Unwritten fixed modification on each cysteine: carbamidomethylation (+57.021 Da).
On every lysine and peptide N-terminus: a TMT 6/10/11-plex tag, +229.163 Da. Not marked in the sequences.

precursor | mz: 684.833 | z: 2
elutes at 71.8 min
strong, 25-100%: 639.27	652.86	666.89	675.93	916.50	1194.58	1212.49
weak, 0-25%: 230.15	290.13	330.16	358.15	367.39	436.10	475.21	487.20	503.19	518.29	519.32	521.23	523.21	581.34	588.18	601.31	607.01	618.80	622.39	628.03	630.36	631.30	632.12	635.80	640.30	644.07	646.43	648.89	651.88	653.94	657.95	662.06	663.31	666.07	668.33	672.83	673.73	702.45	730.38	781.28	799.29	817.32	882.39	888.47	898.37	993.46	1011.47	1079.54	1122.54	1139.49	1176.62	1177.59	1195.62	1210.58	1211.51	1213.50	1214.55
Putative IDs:
1) QENESVYDR [firm]
Formula: C54[13C]4H90N15[15N]O22; Neutral mass: 1367.651 Da; Order not shown by the fragments: none
Peak labels: 290.13: y2, 330.16: a1, 358.15: b1, 436.10: y3-NH3, 487.20: b2, 601.31: b3, 639.27: y5, 640.30: y5 M+1, 675.93: prec-H2O(2+), 702.45: a4, 730.38: b4, 799.29: b5-H2O, 817.32: b5, 882.39: y7, 888.47: a6, 898.37: b6-H2O, 916.50: b6, 993.46: y8-H2O, 1011.47: y8, 1079.54: b7, 1176.62: b8-H2O, 1177.59: b8-NH3, 1194.58: b8, 1195.62: b8 M+1

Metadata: This one is from Rattus norvegicus. Experimental condition: strain: Han Wistar (RjHan:WI); time: 12 weeks on diet; diet: CDAA and CSAA animals mixed in one TMT plex. Protease for the digest: trypsin. Run on Orbitrap Fusion Lumos, fragmented with CID. MS2 resolution: low (0.5 m/z tolerance).